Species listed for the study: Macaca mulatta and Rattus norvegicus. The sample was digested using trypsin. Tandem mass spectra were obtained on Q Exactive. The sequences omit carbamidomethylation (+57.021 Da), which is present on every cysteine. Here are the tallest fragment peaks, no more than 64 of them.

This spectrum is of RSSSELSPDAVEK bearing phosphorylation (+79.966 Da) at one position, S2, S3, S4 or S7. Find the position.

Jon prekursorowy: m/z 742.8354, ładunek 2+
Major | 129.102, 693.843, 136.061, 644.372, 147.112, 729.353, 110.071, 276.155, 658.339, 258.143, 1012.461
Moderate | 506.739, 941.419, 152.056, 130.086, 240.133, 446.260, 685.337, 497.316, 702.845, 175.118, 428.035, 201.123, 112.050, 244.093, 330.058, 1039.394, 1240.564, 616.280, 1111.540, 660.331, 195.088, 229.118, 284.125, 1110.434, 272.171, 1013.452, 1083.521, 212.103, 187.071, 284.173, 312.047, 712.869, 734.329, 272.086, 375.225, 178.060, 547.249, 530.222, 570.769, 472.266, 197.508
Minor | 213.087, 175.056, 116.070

Ion evidence (b5 at 547.249 and b6 at 660.331) fits S7, not S4. For b5 at 547.249 and b6 at 660.331, S7 gives a match and placement on S3 gives none. Localization to S7 is in line with b5 at 547.249 and b6 at 660.331; localization to S2 is not. Modified at S7: RSSSELS(ph)PDAVEK.

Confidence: 99%
Ions assigned:
129.102 y1-H2O
130.086 y1-NH3
147.112 y1
187.071 int DA
201.123 int VE-CO
213.087 int PD
229.118 int VE
258.143 y2-H2O
276.155 y2
284.125 int PDA
375.225 y3
446.260 y4
506.739 b10-H3PO4++
530.222 b5-NH3
547.249 b5
658.339 y6
660.331 b6
693.843 precursor-H3PO4++
729.353 b7-H3PO4
1012.461 b10-H3PO4
1110.434 b10
1111.540 b11-H3PO4